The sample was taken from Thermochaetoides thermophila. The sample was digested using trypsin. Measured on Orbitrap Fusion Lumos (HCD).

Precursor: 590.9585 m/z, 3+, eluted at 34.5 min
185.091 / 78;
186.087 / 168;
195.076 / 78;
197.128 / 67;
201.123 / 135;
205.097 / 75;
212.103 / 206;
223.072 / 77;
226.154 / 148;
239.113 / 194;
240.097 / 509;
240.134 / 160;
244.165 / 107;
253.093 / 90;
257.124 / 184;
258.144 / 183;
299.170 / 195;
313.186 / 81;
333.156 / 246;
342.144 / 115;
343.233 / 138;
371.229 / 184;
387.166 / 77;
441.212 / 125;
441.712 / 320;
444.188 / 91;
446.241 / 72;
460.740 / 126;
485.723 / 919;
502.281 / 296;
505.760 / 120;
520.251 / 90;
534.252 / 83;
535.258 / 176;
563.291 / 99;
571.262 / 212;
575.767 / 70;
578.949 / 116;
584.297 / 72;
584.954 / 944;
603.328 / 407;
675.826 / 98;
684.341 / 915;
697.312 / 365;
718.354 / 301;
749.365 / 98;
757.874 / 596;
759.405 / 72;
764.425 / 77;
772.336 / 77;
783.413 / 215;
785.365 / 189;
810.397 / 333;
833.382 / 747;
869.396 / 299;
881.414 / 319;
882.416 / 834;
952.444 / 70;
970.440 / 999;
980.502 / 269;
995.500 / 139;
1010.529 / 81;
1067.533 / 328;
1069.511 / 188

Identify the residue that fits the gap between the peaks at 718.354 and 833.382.
Spacing 115.028 -> aspartate (D), residue mass 115.027.

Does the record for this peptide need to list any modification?
No, nothing to report.

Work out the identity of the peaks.
502.281 y4+, 603.328 y5+ +T, 718.354 y6+ +D, 833.382 y7+ +D, 970.440 y8+ +H, 485.723 y8++, 1069.511 y9+ +V, 535.258 y9++, 684.341 y12++ +GQL, 757.874 y13++ +F, 257.124 b2+ +QQ, 675.826 y12-NH3++, 749.365 y13-NH3++, 239.113 b2-H2O+, 240.097 b2-NH3+, 387.166 b3-NH3+, 444.188 b4-NH3+, 571.262 b5-H2O+, 783.413 b7-H2O+, 460.740 b8-H2O++, 575.767 b10-H2O++, 584.954 precursor-H2O+++, 186.087 int GQ, 205.097 int FG, 253.093 int HD, 299.170 int GQL, 333.156 int QFG, 446.241 int FGQL

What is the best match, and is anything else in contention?
  QQFGQLVHDDTPMVR (very high)

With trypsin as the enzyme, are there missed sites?
No, none.